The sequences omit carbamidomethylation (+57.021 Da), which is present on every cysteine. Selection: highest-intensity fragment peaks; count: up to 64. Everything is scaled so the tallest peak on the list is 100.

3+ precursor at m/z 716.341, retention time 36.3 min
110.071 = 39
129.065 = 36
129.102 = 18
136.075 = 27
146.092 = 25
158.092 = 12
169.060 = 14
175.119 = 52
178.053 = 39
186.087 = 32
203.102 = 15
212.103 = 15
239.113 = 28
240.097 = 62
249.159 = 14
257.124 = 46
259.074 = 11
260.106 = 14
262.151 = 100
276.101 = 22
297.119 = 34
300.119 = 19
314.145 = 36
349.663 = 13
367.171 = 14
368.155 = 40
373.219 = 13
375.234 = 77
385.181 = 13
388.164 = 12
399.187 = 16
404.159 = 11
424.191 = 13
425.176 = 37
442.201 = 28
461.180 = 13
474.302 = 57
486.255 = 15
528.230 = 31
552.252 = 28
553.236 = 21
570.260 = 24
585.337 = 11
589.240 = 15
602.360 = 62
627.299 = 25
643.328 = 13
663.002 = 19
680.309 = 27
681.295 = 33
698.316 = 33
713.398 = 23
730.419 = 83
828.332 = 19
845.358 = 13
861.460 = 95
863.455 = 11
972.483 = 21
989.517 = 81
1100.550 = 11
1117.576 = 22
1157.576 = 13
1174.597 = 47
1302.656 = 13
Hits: {"QQQGQQM[Oxidation]QGQQMQQVISR": "99%"}
PTMs: oxidation on M7; Formula: C84H143N31O31S2; Calculated monoisotopic mass: 2146.0008 Da; Cleavages seen: 16 of 17; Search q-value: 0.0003
Peak annotations: 262.151 is y2, 861.460 is y7, 730.419 is y6, 989.517 is y8, 375.234 is y3, 602.360 is y5, 240.097 is b2-NH3, 474.302 is y4, 175.119 is y1, 1174.597 is y10, 257.124 is b2, 368.155 is b3-NH3, 425.176 is b4-NH3, 314.145 is internal-QQG, 698.316 is b6, 681.295 is b6-NH3, 186.087 is internal-QG, 552.252 is b5-H2O, 442.201 is b4, 239.113 is b2-H2O, 680.309 is b6-H2O, 570.260 is b5, 713.398 is y6-NH3, 1117.576 is y9, 276.101 is internal-QM[Oxidation], 553.236 is b5-NH3, 972.483 is y8-NH3, 828.332 is b7-NH3, 486.255 is y8-H2O^2, 367.171 is b3-H2O, 260.106 is internal-QM, 845.358 is b7, 1302.656 is y11, 424.191 is b4-H2O, 385.181 is b3, 1157.576 is y10-NH3, 461.180 is internal-GQQM[Oxidation], 158.092 is y1-NH3, 388.164 is internal-QQM, 1100.550 is y9-NH3, 585.337 is y5-NH3, 404.159 is internal-QQM[Oxidation]

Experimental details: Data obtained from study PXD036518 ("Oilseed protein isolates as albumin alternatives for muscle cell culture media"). Conditions of this sample: organism: Brassica napus; material: rapeseed protein isolate; extract: alkaline extraction, acid precipitation, soluble at pH 7.2, ultrafiltration 3 kDa. The sample was digested using trypsin. Acquisition: HCD on Orbitrap Exploris 480.